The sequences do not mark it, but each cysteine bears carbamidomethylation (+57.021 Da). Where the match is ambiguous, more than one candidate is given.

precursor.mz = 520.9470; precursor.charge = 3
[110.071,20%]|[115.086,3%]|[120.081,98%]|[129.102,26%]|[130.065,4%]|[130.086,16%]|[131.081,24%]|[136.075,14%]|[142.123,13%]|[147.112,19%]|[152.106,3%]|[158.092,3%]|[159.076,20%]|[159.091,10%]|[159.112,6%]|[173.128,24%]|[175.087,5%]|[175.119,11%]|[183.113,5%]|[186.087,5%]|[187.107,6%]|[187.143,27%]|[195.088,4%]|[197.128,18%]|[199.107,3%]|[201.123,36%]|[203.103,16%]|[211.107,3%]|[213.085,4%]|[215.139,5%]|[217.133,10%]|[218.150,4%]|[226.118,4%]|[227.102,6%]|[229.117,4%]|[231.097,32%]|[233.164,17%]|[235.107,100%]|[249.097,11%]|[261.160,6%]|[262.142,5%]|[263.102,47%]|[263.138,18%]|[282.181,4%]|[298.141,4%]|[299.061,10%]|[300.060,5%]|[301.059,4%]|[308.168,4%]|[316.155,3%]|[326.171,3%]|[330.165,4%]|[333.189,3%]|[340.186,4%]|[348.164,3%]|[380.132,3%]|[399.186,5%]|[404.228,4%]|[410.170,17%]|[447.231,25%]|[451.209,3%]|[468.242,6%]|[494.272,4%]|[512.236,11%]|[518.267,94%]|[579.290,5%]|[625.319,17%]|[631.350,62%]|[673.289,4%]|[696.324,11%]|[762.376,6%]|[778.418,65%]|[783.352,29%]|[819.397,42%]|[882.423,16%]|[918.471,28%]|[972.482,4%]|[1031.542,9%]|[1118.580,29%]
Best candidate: ITEVSLVGHLSYDK
Confidence in the match: 99%
Lower-ranked matches: none found
Interpreted peaks: 819.397 is y7 | 1118.580 is y10 | 918.471 is y8 | 187.143 is a2 | 129.102 is y1-H2O | 110.071 is immonium H | 147.112 is y1 | 197.128 is b2-H2O | 625.319 is y5 | 130.086 is y1-NH3 | 136.075 is immonium Y | 512.236 is y4 | 1031.542 is y9 | 762.376 is y6 | 215.139 is b2 | 262.142 is y2 | 330.165 is TEV internal | 326.171 is b3-H2O

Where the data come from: Digestion of the proteins employed trypsin. Acquired on Q Exactive Plus.